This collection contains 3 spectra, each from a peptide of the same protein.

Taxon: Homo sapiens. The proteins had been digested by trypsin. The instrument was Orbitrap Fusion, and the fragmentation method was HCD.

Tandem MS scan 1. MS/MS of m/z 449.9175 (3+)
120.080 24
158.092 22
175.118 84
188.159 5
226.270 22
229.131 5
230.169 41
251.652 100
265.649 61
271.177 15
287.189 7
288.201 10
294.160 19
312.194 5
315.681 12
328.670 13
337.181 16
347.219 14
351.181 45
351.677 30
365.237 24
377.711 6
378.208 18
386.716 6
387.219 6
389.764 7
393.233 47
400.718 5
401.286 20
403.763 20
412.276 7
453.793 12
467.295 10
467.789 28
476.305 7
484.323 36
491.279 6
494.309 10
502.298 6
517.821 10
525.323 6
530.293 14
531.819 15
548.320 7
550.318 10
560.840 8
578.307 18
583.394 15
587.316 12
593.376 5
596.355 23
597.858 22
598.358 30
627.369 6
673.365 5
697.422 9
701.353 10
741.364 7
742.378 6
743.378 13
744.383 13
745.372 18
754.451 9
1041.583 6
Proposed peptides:
- [TMT6plex]-YHGNVM[Oxidation]LLR: near certain, 99%
Peak labels: y1 at 175.118; y2 at 288.201; y3 at 401.286; y4 at 548.320; b1 at 393.233; b2 at 530.293; b2++ at 265.649; b3 at 587.316; b3++ at 294.160; b4 at 701.353; b4++ at 351.181; b5++ at 400.718; y1-NH3 at 158.092; y2-NH3 at 271.177; y4-CH4SO at 484.323; y5-CH4SO at 583.394; y5-NH3++ at 315.681; y7-CH4SO at 754.451; b8-H2O++ at 578.307; a1 at 365.237; a2 at 502.298; whole tag at 230.169

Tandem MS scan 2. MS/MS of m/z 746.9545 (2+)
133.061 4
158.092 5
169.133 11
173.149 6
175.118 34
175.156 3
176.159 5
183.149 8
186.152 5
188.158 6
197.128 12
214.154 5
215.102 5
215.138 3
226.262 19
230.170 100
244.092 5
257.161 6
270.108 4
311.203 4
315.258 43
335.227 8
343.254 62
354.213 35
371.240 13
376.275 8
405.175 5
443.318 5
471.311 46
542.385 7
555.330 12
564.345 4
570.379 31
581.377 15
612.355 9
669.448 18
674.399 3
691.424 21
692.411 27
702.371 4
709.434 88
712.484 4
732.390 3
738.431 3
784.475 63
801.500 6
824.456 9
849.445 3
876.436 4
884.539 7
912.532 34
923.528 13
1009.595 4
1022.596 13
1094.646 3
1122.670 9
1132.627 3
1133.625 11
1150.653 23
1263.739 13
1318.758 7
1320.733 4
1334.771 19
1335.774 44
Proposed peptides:
- [TMT6plex]-LQVVDQPLPVR: near certain, 99%
Peak labels: y1 at 175.118; y3 at 371.240; y5 at 581.377; y6 at 709.434; y7 at 824.456; y8 at 923.528; y9 at 1022.596; y10 at 1150.653; b1 at 343.254; b2 at 471.311; b3 at 570.379; b4 at 669.448; b5 at 784.475; b6 at 912.532; b8 at 1122.670; y1-NH3 at 158.092; y2-NH3 at 257.161; y3-NH3 at 354.213; y5-NH3 at 564.345; y6-NH3 at 692.411; y10-NH3 at 1133.625; a1 at 315.258; a2 at 443.318; a3 at 542.385; a6 at 884.539; int PV-CO at 169.133; int PV at 197.128; int VD at 215.102; int DQ at 244.092; whole tag at 230.170

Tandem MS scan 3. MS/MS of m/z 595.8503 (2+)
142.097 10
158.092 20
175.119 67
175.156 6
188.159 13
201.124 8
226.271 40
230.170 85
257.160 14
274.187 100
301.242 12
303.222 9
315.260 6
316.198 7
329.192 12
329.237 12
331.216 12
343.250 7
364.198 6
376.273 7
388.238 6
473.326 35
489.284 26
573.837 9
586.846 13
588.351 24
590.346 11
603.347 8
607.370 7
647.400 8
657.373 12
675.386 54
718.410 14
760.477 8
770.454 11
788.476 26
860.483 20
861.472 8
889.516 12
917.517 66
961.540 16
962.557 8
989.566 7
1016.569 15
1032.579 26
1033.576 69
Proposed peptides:
- [TMT6plex]-TGTVSLEVR: near certain, 99%
Peak labels: y1 at 175.119; y2 at 274.187; y5 at 603.347; y8 at 860.483; b1 at 331.216; b2 at 388.238; b3 at 489.284; b4 at 588.351; b5 at 675.386; b6 at 788.476; b7 at 917.517; b8 at 1016.569; y1-NH3 at 158.092; y2-NH3 at 257.160; b5-H2O at 657.373; b6-H2O at 770.454; a1 at 303.222; a6 at 760.477; a7 at 889.516; p-H2O++ at 586.846; int TV at 201.124; whole tag at 230.170

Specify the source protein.
Fatty acid synthase (FASN, P49327).